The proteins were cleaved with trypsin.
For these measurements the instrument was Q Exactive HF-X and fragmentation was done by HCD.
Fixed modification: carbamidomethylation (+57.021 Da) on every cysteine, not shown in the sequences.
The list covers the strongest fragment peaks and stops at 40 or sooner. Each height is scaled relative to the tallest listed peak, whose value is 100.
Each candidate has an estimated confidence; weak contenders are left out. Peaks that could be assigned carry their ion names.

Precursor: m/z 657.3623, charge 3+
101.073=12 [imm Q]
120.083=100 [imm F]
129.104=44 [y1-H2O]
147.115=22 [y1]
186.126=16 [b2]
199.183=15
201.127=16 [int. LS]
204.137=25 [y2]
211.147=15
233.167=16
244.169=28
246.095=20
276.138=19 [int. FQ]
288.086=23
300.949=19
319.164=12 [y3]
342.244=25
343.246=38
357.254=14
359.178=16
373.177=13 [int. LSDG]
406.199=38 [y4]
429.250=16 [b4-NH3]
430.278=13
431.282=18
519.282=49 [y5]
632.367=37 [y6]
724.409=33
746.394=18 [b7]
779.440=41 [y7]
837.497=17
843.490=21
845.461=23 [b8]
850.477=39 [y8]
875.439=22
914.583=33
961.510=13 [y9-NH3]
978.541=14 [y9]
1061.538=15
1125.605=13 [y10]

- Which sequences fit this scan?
  GKFLGNEVFQAFLLSDGK, confident

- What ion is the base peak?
  The peak at m/z 120.083 comes from imm F, that is, the immonium ion of phenylalanine.